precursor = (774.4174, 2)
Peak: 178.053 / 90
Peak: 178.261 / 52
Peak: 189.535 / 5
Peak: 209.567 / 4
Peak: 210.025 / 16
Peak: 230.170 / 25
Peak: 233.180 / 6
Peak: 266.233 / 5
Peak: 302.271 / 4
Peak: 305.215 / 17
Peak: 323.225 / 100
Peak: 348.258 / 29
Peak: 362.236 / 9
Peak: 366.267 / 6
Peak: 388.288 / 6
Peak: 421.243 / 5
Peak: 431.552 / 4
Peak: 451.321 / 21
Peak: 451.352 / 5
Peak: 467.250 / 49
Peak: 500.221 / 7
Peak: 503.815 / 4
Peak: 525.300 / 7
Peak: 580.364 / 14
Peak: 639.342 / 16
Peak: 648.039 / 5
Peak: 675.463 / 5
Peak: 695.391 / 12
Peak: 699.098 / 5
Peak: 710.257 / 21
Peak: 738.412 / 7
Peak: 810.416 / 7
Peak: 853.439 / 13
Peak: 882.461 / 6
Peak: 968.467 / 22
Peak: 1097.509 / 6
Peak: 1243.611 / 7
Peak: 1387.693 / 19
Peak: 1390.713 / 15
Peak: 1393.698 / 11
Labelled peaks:
451.32: y1 +K[TMTpro]
580.36: y2 +E
695.39: y3 +D
810.42: y4 +N[Deamidated]
362.24: b1 +[TMTpro]-G
525.30: b2 +Y
639.34: b3 +N
738.41: b4 +V
853.44: b5 +N[Deamidated]
968.47: b6 +D
1097.51: b7 +E
305.22: whole tag
Sequence: [TMTpro]-GYNVN[Deamidated]DEK[TMTpro] (99%)
Modified residues: a TMTpro tag on the N-terminus, deamidation on N5 and a TMTpro tag on K8
Share of listed intensity explained: 23%
Organism: Mus musculus
Neutral mass: 1546.820 Da
Order not shown by the fragments: none

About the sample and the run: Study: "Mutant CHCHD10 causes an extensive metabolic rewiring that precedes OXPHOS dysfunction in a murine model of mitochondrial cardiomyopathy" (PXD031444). Taxonomy: Mus musculus. Conditions of this sample: material: heart. Cleavage enzyme: trypsin. The mass spectrometer used was Orbitrap Fusion Lumos, with HCD as the fragmentation method.